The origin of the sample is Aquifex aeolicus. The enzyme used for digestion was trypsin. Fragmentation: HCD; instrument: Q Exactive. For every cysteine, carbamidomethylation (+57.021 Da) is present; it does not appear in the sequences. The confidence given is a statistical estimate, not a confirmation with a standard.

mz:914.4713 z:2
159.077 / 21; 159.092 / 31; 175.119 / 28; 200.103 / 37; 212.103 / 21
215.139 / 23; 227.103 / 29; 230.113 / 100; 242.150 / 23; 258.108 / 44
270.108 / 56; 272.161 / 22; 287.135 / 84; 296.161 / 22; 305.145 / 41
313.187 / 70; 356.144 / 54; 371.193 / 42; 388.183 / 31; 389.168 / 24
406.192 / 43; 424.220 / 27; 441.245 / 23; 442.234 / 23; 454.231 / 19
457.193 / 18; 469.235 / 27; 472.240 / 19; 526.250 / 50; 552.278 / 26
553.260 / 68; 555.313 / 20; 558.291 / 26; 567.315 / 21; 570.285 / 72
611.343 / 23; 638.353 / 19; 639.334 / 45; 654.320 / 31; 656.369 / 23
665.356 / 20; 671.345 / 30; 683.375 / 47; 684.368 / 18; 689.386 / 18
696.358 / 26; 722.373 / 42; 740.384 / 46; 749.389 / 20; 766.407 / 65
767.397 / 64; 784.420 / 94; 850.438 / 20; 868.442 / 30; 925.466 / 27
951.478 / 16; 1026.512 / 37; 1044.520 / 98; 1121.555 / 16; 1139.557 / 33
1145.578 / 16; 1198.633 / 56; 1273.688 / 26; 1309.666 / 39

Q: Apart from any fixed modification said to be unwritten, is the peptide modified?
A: Modifications to report: none.

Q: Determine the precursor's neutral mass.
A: First m/z − 1.00728, then × 2: 1826.928 Da.

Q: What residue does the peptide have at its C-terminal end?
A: Threonine, symbol T.

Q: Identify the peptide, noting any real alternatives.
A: QAIQELTPEELGLTQGT
Estimated confidence: 0.99

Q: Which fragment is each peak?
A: int. TQ (230.113), y(10) (1044.520), b(7) (784.420), y(3)-H2O (287.135), b(5) (570.285), b(3) (313.187), b(5)-NH3 (553.260), b(7)-H2O (766.407), b(7)-NH3 (767.397), int. PEE (356.144), int. PEELG (526.250), b(6) (683.375), int. PEELGL (639.334), int. QE (258.108), y(4) (406.192), int. IQE (371.193), y(3) (305.145), b(12) (1309.666), b(2) (200.103), y(10)-H2O (1026.512), b(10) (1139.557), y(4)-H2O (388.183), int. PE (227.103), b(4)-NH3 (424.220), y(6)-H2O (558.291), b(5)-H2O (552.278), y(4)-NH3 (389.168), int. LT (215.139), b(4) (441.245), int. IQ (242.150), int. GLT (272.161), b(3)-NH3 (296.161), int. TQ-H2O (212.103), y(2)-H2O (159.077), b(6)-H2O (665.356), int. QELT (472.240), int. TPEE (457.193), y(7) (689.386), b(10)-H2O (1121.555), y(11) (1145.578)

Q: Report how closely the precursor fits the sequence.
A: Referenced to the computed m/z of 914.4704, the error is +1.0 ppm.

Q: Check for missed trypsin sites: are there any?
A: No missed sites.